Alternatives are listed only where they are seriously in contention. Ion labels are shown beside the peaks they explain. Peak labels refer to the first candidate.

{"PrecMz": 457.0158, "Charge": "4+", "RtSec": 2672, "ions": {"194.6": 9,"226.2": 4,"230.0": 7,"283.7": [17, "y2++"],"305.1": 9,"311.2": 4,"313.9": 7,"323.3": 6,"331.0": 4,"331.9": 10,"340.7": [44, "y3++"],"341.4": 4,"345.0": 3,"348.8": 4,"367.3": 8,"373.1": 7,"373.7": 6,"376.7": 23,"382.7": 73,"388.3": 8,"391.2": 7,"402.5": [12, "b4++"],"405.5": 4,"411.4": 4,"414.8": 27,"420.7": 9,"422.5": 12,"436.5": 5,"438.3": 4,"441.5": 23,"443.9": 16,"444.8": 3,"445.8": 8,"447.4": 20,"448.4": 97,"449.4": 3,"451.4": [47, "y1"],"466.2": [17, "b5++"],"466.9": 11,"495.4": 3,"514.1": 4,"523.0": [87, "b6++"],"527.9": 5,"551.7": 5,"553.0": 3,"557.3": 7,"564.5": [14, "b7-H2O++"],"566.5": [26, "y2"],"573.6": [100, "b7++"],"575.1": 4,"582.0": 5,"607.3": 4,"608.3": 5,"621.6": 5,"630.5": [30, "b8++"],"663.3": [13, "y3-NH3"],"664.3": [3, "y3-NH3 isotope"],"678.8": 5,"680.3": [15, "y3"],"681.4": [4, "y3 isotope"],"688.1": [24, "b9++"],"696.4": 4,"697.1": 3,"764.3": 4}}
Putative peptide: [+304.2071]-RQVDQLTNDK[+304.2071] (0.99)
Molecular formula: C65[13C]14H135N19[15N]4O25; Monoisotopic mass: 1824.0351 Da; Precursor mass error: -0.5 ppm; Share of listed intensity explained: 47%; Protein: Vimentin (Vim, P20152); Residues: 159-168; Precursor neutral mass: 1824.034 Da; Order taken from the database: R1-D4

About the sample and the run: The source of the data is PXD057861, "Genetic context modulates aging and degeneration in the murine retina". Source organism: Mus musculus. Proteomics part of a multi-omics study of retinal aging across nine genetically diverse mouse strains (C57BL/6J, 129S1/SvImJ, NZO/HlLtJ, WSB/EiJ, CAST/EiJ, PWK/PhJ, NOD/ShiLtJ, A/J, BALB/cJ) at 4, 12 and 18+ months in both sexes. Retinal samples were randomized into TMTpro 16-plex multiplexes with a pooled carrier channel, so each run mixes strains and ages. Sample details: material: retina; mixed conditions: nine mouse strains at 4, 12 and 18 months, both sexes, plus pooled carrier channel. The digestion used trypsin. The instrument was Orbitrap Eclipse, and the fragmentation method was CID. Expect fragment mass errors of up to 0.5 m/z.